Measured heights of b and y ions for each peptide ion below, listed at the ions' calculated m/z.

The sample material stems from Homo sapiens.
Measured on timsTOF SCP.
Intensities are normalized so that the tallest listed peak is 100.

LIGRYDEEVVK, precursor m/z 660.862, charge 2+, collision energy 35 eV
345.250 : 100 (y3)
603.335 : 70 (y5)
718.388 : 99 (b6)
847.431 : 26 (b7)
976.473 : 56 (b8)
1075.542 : 49 (b9)

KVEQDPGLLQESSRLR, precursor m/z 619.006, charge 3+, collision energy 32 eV
374.209 : 22 (y6^2+)
444.304 : 43 (y3)
531.336 : 23 (y4)
579.833 : 52 (y10^2+)
600.299 : 25 (b5)
618.368 : 20 (y5)
619.325 : 41 (b11^2+)
628.359 : 100 (y11^2+)
685.873 : 48 (y12^2+)
706.357 : 15 (b13^2+)
747.411 : 10 (y6)
749.902 : 30 (y13^2+)
754.373 : 13 (b7)
814.424 : 42 (y14^2+)
863.958 : 40 (y15^2+)
867.457 : 12 (b8)
875.469 : 17 (y7)
1158.659 : 13 (y10)
1255.712 : 2 (y11)

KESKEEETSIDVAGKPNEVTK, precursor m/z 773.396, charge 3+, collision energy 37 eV
345.177 : 86 (b3)
347.229 : 87 (y3)
473.272 : 67 (b4)
524.743 : 77 (b9^2+)
579.312 : 72 (y11^2+)
602.314 : 8 (b5)
638.799 : 94 (b11^2+)
687.367 : 80 (y6)
688.333 : 67 (b12^2+)
723.852 : 97 (b13^2+)
731.357 : 60 (b6)
815.462 : 26 (y7)
816.410 : 100 (b15^2+)
872.484 : 60 (y8)
923.457 : 48 (y17^2+)
943.521 : 86 (y9)
1095.542 : 52 (y20^2+)

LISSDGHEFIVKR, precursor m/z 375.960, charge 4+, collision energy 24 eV
402.282 : 34 (y3)
493.283 : 35 (y8^2+)
515.366 : 25 (y4)
516.266 : 24 (b5)
550.796 : 44 (y9^2+)
594.312 : 11 (y10^2+)
637.828 : 44 (y11^2+)
662.435 : 100 (y5)
791.477 : 23 (y6)
985.558 : 28 (y8)
1100.585 : 17 (y9)

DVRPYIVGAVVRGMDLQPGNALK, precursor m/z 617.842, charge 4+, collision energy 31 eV
260.197 : 58 (y2)
599.351 : 66 (y6)
631.320 : 53 (b5)
744.404 : 48 (b6)
749.414 : 17 (y14^2+)
813.443 : 33 (y16^2+)
814.932 : 100 (b15^2+)
1105.081 : 6 (b21^2+)

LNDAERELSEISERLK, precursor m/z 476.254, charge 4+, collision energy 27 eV
260.197 : 56 (y2)
273.174 : 60 (y4^2+)
316.690 : 86 (y5^2+)
416.298 : 72 (y3)
632.373 : 100 (y5)
680.383 : 60 (y11^2+)
745.457 : 34 (y6)
780.423 : 7 (y13^2+)
874.499 : 23 (y7)
961.531 : 16 (y8)

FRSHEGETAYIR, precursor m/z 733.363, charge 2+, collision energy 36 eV
288.203 : 78 (y2)
623.351 : 100 (y5)
657.310 : 58 (b5)
809.415 : 58 (y7)
843.374 : 56 (b7)
938.458 : 63 (y8)
944.422 : 58 (b8)
1015.459 : 58 (b9)
1178.522 : 76 (b10)

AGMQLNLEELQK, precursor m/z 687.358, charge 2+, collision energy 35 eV
260.106 : 48 (b3)
388.165 : 41 (b4)
388.255 : 70 (y3)
501.249 : 15 (b5)
517.298 : 66 (y4)
615.292 : 19 (b6)
646.341 : 100 (y5)
728.376 : 31 (b7)
759.425 : 27 (y6)
873.468 : 24 (y7)
986.552 : 60 (y8)
1114.610 : 35 (y9)

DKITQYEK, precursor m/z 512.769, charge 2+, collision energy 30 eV
244.129 : 40 (b2)
276.155 : 27 (y2)
357.213 : 61 (b3)
439.219 : 53 (y3)
458.261 : 34 (b4)
567.277 : 26 (y4)
586.320 : 53 (b5)
668.325 : 59 (y5)
749.383 : 29 (b6)
781.409 : 100 (y6)
878.425 : 24 (b7)

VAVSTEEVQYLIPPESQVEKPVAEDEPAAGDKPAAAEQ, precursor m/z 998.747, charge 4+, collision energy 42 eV
563.280 : 84 (y12^2+)
716.346 : 93 (b7)
815.415 : 26 (b8)
886.427 : 69 (y9)
943.473 : 25 (b9)
957.464 : 39 (y10)
1028.501 : 41 (y11)
1061.519 : 100 (y21^2+)
1125.553 : 57 (y12)
1219.620 : 7 (b11)
1254.596 : 47 (y13)
1332.705 : 43 (b12)

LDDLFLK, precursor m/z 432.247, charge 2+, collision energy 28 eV
260.197 : 26 (y2)
344.145 : 45 (b3)
407.265 : 56 (y3)
520.349 : 45 (y4)
604.298 : 30 (b5)
635.376 : 50 (y5)
750.403 : 100 (y6)